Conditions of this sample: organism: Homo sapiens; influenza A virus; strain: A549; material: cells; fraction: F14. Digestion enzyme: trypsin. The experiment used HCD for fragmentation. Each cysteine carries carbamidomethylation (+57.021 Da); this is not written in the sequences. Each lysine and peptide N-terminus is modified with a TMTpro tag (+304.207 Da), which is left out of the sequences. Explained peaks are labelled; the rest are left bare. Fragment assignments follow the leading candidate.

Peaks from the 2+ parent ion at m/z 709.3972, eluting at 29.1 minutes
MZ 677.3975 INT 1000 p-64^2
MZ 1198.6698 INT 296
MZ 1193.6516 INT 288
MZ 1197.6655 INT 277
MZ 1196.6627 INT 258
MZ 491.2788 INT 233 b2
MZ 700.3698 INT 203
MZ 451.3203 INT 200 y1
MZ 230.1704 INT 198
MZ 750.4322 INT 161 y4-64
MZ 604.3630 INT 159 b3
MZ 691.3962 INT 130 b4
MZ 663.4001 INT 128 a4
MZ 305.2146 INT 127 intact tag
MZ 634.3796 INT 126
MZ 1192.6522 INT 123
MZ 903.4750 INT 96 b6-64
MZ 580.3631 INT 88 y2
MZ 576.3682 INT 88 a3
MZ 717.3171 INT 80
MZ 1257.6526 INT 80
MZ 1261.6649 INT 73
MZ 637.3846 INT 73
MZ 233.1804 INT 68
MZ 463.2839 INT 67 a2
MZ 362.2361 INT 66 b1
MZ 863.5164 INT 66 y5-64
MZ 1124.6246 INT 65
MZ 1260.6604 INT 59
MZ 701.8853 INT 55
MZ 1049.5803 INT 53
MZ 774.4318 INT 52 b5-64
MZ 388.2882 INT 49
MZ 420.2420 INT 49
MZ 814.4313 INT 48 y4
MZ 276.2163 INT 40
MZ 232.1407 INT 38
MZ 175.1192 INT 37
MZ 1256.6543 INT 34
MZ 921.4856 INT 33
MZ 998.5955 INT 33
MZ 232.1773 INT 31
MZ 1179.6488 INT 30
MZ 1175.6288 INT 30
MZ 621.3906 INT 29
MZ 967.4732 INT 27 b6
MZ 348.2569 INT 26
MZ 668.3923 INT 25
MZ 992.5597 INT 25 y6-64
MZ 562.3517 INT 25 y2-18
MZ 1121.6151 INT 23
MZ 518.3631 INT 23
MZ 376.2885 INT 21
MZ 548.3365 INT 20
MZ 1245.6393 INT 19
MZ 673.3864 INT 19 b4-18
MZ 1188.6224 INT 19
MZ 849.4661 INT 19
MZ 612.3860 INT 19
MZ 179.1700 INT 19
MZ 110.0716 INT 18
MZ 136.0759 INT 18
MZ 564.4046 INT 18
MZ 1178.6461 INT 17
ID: GEISM[Oxidation]EK 99%
Molecular formula: C48[13C]14H106N10[15N]4O20S; Explained intensity: 47%; Cleavages seen: 6 of 6; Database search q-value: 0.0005; Protein's organism: Homo sapiens; Order not fixed by the main ion series: none